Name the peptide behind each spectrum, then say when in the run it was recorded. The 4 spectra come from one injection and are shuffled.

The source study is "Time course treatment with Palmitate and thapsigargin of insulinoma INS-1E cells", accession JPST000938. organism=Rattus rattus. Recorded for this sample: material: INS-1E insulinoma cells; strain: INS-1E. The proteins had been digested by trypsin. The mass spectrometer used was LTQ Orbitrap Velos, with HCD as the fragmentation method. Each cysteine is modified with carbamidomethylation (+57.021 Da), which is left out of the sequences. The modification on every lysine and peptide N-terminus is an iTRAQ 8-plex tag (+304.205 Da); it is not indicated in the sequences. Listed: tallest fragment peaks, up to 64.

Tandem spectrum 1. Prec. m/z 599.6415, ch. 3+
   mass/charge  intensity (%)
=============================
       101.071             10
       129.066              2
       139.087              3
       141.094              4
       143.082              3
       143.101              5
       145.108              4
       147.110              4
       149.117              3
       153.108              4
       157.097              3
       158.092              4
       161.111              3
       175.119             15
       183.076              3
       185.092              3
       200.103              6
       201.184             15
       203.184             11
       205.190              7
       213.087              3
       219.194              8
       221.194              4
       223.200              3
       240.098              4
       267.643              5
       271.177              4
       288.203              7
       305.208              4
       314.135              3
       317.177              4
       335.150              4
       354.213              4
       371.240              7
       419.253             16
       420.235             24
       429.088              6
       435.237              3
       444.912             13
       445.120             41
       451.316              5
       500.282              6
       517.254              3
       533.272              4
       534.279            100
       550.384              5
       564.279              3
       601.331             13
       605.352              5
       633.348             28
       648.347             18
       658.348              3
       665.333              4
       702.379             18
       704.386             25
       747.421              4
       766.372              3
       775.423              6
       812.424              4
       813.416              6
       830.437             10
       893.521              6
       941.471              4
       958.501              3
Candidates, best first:
1. NDVAAQQTTEM[+15.9949]LR	very high
Matched peaks: 534.28: b2, 633.35: b3, 704.39: b4, 702.38: y6-CH4SO, 419.25: b1, 175.12: y1, 601.33: y5-CH4SO, 101.07: immonium Q, 830.44: y7-CH4SO, 371.24: y3-CH4SO, 288.20: y2, 500.28: y4-CH4SO, 775.42: b5, 605.35: a3, 305.21: whole tag, 158.09: y1-NH3, 271.18: y2-NH3, 665.33: y5, 747.42: a5, 564.28: y4, 435.24: y3, 958.50: y8-CH4SO, 766.37: y6, 517.25: b2-NH3
RT: 27.8 min

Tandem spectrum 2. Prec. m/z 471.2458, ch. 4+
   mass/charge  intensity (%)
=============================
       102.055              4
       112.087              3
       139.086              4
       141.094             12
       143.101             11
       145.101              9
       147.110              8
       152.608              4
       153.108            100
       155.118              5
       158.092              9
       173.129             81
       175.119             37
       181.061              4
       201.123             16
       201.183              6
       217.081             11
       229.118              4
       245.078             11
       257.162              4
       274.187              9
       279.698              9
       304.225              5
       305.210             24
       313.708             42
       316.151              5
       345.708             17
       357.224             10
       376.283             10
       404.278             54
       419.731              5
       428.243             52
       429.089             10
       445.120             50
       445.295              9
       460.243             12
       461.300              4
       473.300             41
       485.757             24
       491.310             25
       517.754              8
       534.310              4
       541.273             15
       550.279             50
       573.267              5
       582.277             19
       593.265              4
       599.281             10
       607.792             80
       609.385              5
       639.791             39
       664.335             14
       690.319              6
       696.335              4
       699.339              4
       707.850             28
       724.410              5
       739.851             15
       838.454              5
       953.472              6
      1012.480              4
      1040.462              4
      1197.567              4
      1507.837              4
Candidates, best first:
1. VSLDEDNDRLM[+15.9949]VR	very high
Matched peaks: 607.79: y10-CH4SO²⁺, 404.28: b1, 428.24: y7-CH4SO²⁺, 550.28: y9-CH4SO²⁺, 313.71: y5-CH4SO²⁺, 473.30: b2-H2O, 639.79: y10²⁺, 175.12: y1, 707.85: y12-CH4SO²⁺, 491.31: b2, 485.76: y8-CH4SO²⁺, 305.21: whole tag, 582.28: y9²⁺, 345.71: y5²⁺, 739.85: y12²⁺, 664.34: y11-CH4SO²⁺, 460.24: y7²⁺, 357.22: y3-CH4SO, 376.28: a1, 274.19: y2, 158.09: y1-NH3, 517.75: y8²⁺, 573.27: y9-H2O²⁺, 316.15: int. SLD, 257.16: y2-NH3, 696.34: y11²⁺, 534.31: y4, 102.06: immonium E, 112.09: immonium R-NH3
RT: 39.5 min

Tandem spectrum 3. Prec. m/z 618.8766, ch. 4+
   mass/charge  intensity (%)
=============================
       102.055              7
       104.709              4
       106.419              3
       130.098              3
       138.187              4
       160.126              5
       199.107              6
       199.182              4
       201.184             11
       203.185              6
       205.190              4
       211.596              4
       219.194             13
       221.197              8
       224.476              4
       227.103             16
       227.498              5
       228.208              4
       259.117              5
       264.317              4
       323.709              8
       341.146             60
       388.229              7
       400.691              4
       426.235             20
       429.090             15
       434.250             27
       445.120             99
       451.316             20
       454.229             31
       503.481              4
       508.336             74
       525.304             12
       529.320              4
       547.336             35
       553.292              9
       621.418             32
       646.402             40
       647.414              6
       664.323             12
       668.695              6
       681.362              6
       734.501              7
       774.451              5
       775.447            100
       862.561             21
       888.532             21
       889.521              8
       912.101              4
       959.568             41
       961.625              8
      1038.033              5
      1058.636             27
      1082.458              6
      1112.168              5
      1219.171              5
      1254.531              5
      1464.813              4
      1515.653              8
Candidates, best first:
1. ELVEIAVPENLVGAILGK	very high
Matched peaks: 775.45: b4, 508.34: y2, 341.15: int. PEN, 959.57: b6, 646.40: b3, 547.34: b2, 621.42: y3, 454.23: int. PENL, 434.25: b1, 1058.64: b7, 888.53: b5, 862.56: y6, 451.32: y1, 227.10: int. PE, 553.29: int. PENLV, 961.63: y7, 889.52: b5 M+1, 734.50: y4, 102.06: immonium E, 647.41: b3 M+1, 199.11: int. PE-CO, 529.32: b2-H2O
RT: 71.3 min

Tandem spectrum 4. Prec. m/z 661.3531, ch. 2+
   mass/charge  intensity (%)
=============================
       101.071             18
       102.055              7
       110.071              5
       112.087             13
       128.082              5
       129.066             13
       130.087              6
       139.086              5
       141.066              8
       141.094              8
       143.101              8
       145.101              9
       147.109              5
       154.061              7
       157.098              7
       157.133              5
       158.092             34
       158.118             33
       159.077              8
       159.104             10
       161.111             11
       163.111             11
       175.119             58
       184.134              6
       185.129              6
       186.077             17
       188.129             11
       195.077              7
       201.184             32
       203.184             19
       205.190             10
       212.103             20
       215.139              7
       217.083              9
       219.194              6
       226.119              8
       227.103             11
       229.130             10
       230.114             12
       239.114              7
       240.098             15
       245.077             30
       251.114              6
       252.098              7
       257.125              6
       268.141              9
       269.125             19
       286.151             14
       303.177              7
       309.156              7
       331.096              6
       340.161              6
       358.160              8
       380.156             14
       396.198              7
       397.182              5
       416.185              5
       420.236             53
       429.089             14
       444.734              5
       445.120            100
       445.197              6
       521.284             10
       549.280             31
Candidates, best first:
1. DELAGTQQR	very high
Matched peaks: 175.12: y1, 420.24: b1, 158.09: y1-NH3, 549.28: b2, 212.10: int. AGT-H2O, 101.07: immonium Q, 286.15: y2-NH3, 112.09: immonium R-NH3, 230.11: int. AGT, 521.28: a2, 303.18: y2, 102.06: immonium E
RT: 14.9 min